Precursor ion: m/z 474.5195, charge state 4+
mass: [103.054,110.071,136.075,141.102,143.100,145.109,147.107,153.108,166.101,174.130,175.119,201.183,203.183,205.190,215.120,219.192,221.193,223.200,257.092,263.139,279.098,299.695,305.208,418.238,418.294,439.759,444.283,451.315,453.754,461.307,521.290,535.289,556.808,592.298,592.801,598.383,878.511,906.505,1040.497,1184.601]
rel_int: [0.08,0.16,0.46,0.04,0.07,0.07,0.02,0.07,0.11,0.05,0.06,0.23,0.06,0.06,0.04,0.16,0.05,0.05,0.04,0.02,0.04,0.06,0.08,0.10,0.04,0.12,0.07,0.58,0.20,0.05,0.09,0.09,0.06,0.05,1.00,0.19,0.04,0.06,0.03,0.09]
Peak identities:
y1 +K[+304.2054]: 451.315
y2 +F: 598.383
y2++: 299.695
b1 +[+304.2054]-R: 461.307
b5++: 418.238
b6 +A: 906.505
b6++: 453.754
b7++ +Y: 535.289
b8 +D: 1184.601
b8++: 592.801
a6: 878.511
int(YD): 279.098
Y immonium: 136.075
Plausible peptides:
* [+304.2054]-RPGYGAYDIFK[+304.2054]	99%
Monoisotopic mass: 1894.0562 Da; Error: -3.9 ppm; Matched intensity: 60%; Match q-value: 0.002; Source protein: Eukaryotic translation initiation factor 2 subunit 1 (X2J253); Protein's organism: Ctenopharyngodon idella; Precursor neutral mass: 1894.049 Da

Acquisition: Cleavage enzyme: trypsin. For these measurements the instrument was Q Exactive.